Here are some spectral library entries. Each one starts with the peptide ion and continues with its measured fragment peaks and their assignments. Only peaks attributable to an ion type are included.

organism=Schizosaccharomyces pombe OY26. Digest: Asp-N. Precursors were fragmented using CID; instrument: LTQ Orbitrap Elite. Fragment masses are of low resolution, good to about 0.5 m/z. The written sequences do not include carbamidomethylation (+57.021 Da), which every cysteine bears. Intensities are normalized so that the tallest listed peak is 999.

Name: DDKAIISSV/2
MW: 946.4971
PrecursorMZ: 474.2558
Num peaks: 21
205.03 143 y2
292.11 326 y3
359.14 25 b3
387.22 96 y4-H2O
405.23 410 y4
412.15 31 b4-H2O
430.19 66 b4
518.37 67 y5
525.33 91 b5-H2O
543.31 800 b5
544.26 87 b5 iso1
628.41 20 a6
638.32 83 b6-H2O
656.34 999 b6
657.31 120 b6 iso1
717.37 45 y7
743.43 184 b7
744.47 35 b7 iso1
812.41 110 b8-H2O
830.42 177 b8
831.44 26 b8 iso1
How sure: high

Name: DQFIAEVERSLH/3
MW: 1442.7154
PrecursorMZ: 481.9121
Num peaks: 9
226.06 28 b2-H2O
227.04 36 b2-NH3
244.09 95 b2
356.14 21 y3
370.77 44 y6 2+
391.21 36 b3
435.49 37 y7 2+
527.51 263 y9 2+
601.16 999 y10 2+
How sure: high